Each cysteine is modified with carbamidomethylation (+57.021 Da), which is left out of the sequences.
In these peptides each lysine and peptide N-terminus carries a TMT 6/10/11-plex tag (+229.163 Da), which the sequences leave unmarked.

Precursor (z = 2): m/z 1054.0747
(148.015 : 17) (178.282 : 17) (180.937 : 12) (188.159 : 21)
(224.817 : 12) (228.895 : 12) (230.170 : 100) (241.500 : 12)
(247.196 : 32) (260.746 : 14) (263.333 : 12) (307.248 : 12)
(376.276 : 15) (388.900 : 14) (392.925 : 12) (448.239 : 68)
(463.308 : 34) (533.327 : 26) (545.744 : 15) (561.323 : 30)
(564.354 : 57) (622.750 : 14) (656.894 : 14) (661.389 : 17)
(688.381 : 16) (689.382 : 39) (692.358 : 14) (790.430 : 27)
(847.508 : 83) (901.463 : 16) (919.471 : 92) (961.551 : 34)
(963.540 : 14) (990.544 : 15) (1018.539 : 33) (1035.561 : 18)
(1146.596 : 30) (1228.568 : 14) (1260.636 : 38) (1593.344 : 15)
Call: W[+31.9898]LQTEVQNPSVTSK
Est. probability: 90%
Modifications: dioxidation on W1
Calculated monoisotopic mass: 2106.1363 Da
Share of listed intensity explained: 69%
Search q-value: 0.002
From protein: Bifunctional epoxide hydrolase 2 (Ephx2, P34914)
Species: Mus musculus
Marked peaks: y1 376.276, y2 463.308, y3 564.354, y6 847.508, y7 961.551, b1 448.239, b2 561.323, b3 689.382, b4 790.430, b5 919.471, b6 1018.539, b7 1146.596, b8 1260.636, b5-H2O 901.463, a2 533.327, a3 661.389, a6 990.544, whole tag 230.170

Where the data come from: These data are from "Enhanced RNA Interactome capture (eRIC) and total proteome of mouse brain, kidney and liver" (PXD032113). Sample: Mus musculus. Protein digestion was performed with trypsin. The data come from Orbitrap Fusion Lumos.